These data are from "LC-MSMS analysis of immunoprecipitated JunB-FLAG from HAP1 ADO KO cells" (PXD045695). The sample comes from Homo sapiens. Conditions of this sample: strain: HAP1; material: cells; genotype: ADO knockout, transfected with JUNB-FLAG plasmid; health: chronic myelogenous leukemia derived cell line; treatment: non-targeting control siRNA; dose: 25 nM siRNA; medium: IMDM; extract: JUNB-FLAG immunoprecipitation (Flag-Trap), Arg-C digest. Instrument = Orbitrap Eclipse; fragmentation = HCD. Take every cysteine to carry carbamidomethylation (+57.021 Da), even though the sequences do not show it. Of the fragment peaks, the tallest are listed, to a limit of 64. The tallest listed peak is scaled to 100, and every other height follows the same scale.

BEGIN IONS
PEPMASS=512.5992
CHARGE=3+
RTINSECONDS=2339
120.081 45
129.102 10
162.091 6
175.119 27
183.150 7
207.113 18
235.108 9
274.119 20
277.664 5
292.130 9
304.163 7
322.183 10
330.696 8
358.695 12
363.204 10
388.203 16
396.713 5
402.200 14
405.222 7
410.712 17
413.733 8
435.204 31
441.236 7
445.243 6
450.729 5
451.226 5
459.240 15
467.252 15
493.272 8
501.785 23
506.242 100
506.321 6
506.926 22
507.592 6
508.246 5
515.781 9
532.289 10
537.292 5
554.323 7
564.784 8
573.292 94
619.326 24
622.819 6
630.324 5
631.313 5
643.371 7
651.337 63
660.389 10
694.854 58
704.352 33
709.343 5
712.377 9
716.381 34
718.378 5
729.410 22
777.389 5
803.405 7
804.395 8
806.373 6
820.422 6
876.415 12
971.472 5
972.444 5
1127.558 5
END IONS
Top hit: KFRLDCPLAMER [0.99]
Mods: only the fixed ones
Formula: C66H110N20O18S2
Calculated monoisotopic mass: 1534.7748 Da
Error: +0.6 ppm
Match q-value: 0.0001
Protein: Vacuolar protein sorting-associated protein 28 homolog (VPS28, Q9UK41)
Position in protein: 98-109
Taxon: Homo sapiens
Neutral mass: 1534.776 Da
Residues the ladder does not order: F2-D5
Annotated peaks: 120.081 -> Imm-F, 175.119 -> y1+, 304.163 -> y2+, 322.183 -> b5-NH3++, 330.696 -> b5++, 358.695 -> y6++, 402.200 -> b6-NH3++, 410.712 -> b6++, 435.204 -> y3+, 450.729 -> b7-NH3++, 459.240 -> b7++, 506.242 -> y4+, 506.926 -> parent-NH3+++, 515.781 -> b8++, 532.289 -> int. FRLD, 619.326 -> y5+, 660.389 -> b5+, 704.352 -> y11++, 716.381 -> y6+, 820.422 -> b6+, 876.415 -> y7+